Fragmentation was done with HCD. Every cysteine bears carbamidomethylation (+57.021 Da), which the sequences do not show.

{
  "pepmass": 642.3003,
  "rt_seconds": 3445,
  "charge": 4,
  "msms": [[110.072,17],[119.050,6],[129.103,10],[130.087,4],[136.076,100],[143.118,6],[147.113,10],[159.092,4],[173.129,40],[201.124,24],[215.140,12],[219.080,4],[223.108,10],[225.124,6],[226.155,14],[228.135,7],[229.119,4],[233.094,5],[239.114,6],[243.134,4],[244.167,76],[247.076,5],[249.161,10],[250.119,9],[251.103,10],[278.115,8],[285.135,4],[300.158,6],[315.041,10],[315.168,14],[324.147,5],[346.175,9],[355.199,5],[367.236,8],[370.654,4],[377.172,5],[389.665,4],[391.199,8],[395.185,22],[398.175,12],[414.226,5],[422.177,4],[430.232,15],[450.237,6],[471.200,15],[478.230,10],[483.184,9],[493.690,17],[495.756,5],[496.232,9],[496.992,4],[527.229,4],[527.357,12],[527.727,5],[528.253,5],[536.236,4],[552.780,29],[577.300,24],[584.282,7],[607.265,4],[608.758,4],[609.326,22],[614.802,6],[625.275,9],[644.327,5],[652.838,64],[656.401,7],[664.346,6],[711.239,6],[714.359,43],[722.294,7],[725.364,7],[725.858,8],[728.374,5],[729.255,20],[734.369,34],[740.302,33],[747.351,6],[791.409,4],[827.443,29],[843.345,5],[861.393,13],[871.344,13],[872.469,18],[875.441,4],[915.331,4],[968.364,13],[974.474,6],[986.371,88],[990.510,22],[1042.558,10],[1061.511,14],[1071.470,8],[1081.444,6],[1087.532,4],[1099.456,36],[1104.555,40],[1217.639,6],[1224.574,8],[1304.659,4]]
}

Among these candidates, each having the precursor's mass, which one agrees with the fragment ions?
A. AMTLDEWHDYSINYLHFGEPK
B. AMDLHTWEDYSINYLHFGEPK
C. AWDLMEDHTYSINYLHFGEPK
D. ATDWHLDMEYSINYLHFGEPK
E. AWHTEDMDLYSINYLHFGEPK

Choose E, AWHTEDMDLYSINYLHFGEPK.

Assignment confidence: 0.99
Peak identities: imm(H) = 110.072, y1-H2O = 129.103, y1-NH3 = 130.087, imm(Y) = 136.076, y1 = 147.113, imm(W) = 159.092, SI-CO internal = 173.129, SI internal = 201.124, DM-CO internal = 219.080, YS-CO internal = 223.108, y2-H2O = 226.155, IN internal = 228.135, DL internal = 229.119, YS-H2O internal = 233.094, HT internal = 239.114, y2 = 244.167, DM internal = 247.076, NY-CO internal = 250.119, YS internal = 251.103, NY internal = 278.115, HF internal = 285.135, SIN internal = 315.168, WH internal = 324.147, y3-H2O = 355.199, b6++ = 370.654, b3-H2O = 377.172, INY internal = 391.199, b3 = 395.185, y7++ = 414.226, y4 = 430.232, HFGE internal = 471.200, YSIN internal = 478.230, HTED internal = 483.184, b8++ = 493.690, y8++ = 495.756, b4 = 496.232, y9++ = 552.780, y5 = 577.300, b5-H2O = 607.265, y10++ = 609.326, b5 = 625.275, y11-NH3++ = 644.327, y11++ = 652.838, y6 = 714.359, b6-H2O = 722.294, y12-H2O++ = 725.364, y12-NH3++ = 725.858, y12++ = 734.369, b6 = 740.302, y7 = 827.443, a7 = 843.345, b7 = 871.344, b8-H2O = 968.364, b8 = 986.371, y8 = 990.510, b9-H2O = 1081.444, y9-NH3 = 1087.532, b9 = 1099.456, y9 = 1104.555, y10 = 1217.639, y11 = 1304.659